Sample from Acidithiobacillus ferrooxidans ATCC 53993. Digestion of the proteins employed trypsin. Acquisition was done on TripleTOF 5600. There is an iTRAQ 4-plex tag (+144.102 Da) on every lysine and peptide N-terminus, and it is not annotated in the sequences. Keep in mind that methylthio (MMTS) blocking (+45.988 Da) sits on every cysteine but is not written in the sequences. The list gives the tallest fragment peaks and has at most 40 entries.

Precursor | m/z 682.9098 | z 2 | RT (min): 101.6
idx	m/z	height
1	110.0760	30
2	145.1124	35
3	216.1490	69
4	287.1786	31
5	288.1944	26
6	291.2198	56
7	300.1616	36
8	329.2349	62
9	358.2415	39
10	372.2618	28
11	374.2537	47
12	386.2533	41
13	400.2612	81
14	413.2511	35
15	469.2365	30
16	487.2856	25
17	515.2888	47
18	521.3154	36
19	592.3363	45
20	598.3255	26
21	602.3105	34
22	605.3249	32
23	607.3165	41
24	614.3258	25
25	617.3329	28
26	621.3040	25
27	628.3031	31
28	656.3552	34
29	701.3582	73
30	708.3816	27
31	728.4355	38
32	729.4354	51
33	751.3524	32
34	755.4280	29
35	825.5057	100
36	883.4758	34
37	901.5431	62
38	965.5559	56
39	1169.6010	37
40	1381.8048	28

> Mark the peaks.
216.15 -> b1 | 291.22 -> y1 | 329.23 -> b2 | 374.25 -> y2-CH4SO | 400.26 -> b3 | 656.36 -> y4 | 755.43 -> y5 | 965.56 -> y7

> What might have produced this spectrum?
1. ALAPIVAFM[+15.9949]K, probability 0.99

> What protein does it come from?
NADH:flavin oxidoreductase/NADH oxidase (DN052_14770, A0A2W1KKF6), residues 82 to 91 (shared; other genes: 1).

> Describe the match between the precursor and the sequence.
By calculation the m/z is 682.9143, which means an error of -6.6 ppm.